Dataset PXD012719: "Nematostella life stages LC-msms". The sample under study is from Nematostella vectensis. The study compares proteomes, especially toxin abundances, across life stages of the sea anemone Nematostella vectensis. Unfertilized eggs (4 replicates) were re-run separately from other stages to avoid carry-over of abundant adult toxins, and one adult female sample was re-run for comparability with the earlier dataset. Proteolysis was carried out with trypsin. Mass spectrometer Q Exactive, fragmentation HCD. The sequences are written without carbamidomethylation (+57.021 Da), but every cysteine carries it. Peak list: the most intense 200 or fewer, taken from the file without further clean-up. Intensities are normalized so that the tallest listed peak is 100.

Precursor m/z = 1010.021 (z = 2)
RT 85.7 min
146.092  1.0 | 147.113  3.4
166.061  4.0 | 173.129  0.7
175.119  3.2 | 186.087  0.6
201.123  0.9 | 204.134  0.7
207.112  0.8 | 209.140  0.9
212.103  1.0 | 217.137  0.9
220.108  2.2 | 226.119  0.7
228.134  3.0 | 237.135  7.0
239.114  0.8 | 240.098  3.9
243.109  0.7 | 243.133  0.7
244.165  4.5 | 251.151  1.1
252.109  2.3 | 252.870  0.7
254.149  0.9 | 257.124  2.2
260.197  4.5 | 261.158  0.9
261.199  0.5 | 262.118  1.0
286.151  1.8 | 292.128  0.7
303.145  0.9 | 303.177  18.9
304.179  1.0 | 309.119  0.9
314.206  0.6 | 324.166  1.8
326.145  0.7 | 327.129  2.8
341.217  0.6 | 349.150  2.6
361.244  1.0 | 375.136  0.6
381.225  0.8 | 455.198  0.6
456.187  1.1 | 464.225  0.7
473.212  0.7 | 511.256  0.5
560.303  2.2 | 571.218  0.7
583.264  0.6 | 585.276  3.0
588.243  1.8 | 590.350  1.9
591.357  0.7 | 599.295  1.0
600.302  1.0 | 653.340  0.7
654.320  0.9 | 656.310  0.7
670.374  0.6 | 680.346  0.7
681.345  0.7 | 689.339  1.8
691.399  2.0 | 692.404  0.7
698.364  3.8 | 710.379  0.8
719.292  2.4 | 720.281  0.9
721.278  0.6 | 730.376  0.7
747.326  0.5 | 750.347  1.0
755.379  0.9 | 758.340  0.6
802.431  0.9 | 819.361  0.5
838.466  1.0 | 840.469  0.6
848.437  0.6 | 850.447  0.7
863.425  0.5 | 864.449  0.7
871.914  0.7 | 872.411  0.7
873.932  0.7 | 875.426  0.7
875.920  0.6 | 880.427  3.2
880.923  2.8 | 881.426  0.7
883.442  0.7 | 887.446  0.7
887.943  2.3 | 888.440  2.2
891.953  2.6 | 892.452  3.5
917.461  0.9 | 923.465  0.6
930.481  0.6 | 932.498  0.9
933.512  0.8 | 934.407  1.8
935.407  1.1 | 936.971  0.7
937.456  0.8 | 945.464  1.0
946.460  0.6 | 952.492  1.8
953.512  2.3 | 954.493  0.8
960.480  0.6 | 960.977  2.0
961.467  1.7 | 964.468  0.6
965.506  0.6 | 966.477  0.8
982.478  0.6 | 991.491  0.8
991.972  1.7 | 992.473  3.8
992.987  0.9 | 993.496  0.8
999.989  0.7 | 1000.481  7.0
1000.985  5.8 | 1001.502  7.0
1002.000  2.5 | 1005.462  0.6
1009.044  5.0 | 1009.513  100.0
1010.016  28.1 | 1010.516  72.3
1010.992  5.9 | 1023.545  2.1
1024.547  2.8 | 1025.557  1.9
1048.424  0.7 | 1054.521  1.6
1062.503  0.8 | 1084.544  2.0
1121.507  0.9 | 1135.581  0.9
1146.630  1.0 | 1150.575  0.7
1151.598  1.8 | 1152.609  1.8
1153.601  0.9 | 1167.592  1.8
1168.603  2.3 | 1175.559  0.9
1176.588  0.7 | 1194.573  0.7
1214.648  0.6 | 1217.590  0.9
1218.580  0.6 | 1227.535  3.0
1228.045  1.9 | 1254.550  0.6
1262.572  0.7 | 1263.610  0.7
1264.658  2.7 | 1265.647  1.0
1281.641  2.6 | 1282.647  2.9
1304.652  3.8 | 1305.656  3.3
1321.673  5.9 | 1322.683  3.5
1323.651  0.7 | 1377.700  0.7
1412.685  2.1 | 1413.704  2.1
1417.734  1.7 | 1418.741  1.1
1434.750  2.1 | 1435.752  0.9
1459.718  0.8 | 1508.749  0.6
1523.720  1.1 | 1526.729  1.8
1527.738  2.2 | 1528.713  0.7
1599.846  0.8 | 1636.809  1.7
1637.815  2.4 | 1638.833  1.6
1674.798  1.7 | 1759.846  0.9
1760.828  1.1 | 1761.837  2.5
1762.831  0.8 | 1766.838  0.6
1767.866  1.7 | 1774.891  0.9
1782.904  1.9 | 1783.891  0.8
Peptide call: VHSNFLGPLHDLEANDLK
Probability: 99%
Alternative assignments: none
Modifications: none; Formula: C90H139N25O28; Theoretical neutral mass: 2018.0221 Da; Matched intensity: 25%; Cleavages seen: 14 of 17; Source protein: Uncharacterized protein (NEMVEDRAFT_v1g160716, A7RMW0); Order not shown by the fragments: N4-F5, A14-D16
Fragment ions:
y1	147.113
y2	260.197
y5	560.303
y6	689.339
y7	802.431
y8	917.461
y9	1054.521
y10	1167.592
y11	1264.658
y12	1321.673
y13	1434.750
y15 2+	848.437
y16	1782.904
y16 2+	891.953
y17 2+	960.480
b2	237.135
b3	324.166
b5	585.276
b6	698.364
b7	755.379
b9	965.506
b11	1217.590
b13	1459.718
b13 2+	730.376
b16	1759.846
b16 2+	880.427
b17 2+	936.971
y10-NH3	1150.575
y12-NH3	1304.652
y13-NH3	1417.734
y16-NH3 2+	883.442
b6-H2O	680.346
b11-H2O 2+	600.302
b16-NH3 2+	871.914
a2	209.140
p-NH3 2+	1001.502
p 2+	1010.016
internal-SNF	349.150
y2 isotope	261.199
b16-NH3 2+ isotope	872.411
b16 2+ isotope	880.923
b16 2+ 2nd isotope	881.426
y16 2+ isotope	892.452
p-NH3 2+ isotope	1002.000
y10 isotope	1168.603
y12-NH3 isotope	1305.656
y12 isotope	1322.683
y13-NH3 isotope	1418.741
y13 isotope	1435.752